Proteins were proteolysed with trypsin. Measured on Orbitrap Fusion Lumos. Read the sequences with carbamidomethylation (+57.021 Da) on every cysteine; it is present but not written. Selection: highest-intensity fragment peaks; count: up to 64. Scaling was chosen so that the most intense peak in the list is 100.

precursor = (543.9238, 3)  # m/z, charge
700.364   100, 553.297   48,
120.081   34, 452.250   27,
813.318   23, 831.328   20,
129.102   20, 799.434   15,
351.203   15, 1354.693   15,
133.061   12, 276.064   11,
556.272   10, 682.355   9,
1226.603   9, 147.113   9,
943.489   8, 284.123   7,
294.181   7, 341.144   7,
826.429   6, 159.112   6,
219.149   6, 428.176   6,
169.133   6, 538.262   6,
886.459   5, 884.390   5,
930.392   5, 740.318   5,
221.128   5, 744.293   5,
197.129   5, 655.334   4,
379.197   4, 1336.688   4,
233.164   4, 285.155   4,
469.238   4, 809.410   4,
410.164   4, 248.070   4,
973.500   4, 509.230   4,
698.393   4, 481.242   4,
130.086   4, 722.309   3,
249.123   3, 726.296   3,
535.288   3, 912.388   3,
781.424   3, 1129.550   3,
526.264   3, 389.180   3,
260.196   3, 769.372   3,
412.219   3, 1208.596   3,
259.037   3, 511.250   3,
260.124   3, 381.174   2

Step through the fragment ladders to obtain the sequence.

The precursor's neutral mass is 1628.750 Da, given m/z 543.9238 and charge 3+.

The y ions, taken from the C-terminus, build up from water plus a proton (19.018):
y1 147.113: +128.095 = K
y2 294.181: +147.068 = F
y3 351.203: +57.022 = G
y4 452.250: +101.047 = T
y5 553.297: +101.047 = T
y6 700.364: +147.067 = F
y7 799.434: +99.070 = V
y8 886.459: +87.025 = S
y9 943.489: +57.030 = G
y ion 1129.550: +186.061 = a gap that may be W, or A + D, or E + G (this step gives no order)
y ion 1226.603: +97.053 = P
y ion 1354.693: +128.090 = K
The gap from the last y ion to the whole peptide (MH+) is 275.06, which corresponds to a gap that may be C(+57.02) + D (this step gives no order)

Take a proton (1.007) as the start and read the b series from the N-terminus:
b2 276.064: +275.057 = a gap that may be C(+57.02) + D (this step gives no order)
b ion 744.293: +468.229 = an unassigned stretch
b ion 831.328: +87.035 = S
b ion 930.392: +99.064 = V

Result: <gap 275.057>KP<gap 186.061>GSVFTTGFK, incomplete where a mass is shown.

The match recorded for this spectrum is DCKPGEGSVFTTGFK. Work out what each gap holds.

275.057 = DC(+57.02) (calculated 275.058)
186.061 = GE (calculated 186.064)
Its calculated mass is 1628.750 Da, and the precursor gives 1628.750.

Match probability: 0.99
Annotation: 120.081 immonium F, 129.102 y1-H2O, 130.086 y1-NH3, 147.113 y1, 221.128 internal-FT-CO, 248.070 a2, 249.123 internal-FT, 260.124 internal-TTG, 276.064 b2, 284.123 internal-PGE, 294.181 y2, 341.144 internal-PGEG, 351.203 y3, 412.219 internal-KPGE, 428.176 internal-PGEGS, 452.250 y4, 535.288 y5-H2O, 553.297 y5, 556.272 y11-H2O++, 682.355 y6-H2O, 700.364 y6, 744.293 b7, 781.424 y7-H2O, 799.434 y7, 813.318 b8-H2O, 831.328 b8, 886.459 y8, 912.388 b9-H2O, 930.392 b9, 943.489 y9, 1129.550 y11, 1208.596 y12-H2O, 1226.603 y12, 1336.688 y13-H2O, 1354.693 y13